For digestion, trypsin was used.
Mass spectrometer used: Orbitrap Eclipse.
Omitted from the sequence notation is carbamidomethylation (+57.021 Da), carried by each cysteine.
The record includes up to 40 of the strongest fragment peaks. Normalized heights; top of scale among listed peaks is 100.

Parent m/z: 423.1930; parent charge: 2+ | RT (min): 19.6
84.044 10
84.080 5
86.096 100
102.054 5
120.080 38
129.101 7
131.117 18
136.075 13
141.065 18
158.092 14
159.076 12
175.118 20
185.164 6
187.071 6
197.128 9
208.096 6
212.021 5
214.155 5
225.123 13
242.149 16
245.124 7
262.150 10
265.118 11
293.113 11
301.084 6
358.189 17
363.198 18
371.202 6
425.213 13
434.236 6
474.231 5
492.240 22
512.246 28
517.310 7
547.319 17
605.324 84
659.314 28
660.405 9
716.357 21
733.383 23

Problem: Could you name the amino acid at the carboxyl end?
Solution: R (arginine).

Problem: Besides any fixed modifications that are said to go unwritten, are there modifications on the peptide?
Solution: No.

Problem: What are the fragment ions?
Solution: 175.12 [y_1 +R]; 262.15 [y_2 +S]; 425.21 [y_3 +Y]; 512.25 [y_4 +S]; 659.31 [y_5 +F]; 187.07 [b_2 +GE]; 158.09 [y_1-17]; 245.12 [y_2-17]; 159.08 [a_2]; 84.04 [imm. E-18]; 102.05 [imm. E]; 120.08 [imm. F]; 136.08 [imm. Y]

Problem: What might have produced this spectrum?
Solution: GEFSYSR, probability 99%
Likely also present: IQLETSR, 2+, precursor 423.74. Ions: 242.15 [b_2]; 363.20 [y_3]; 492.24 [y_4]; 605.32 [y_5]; 733.38 [y_6]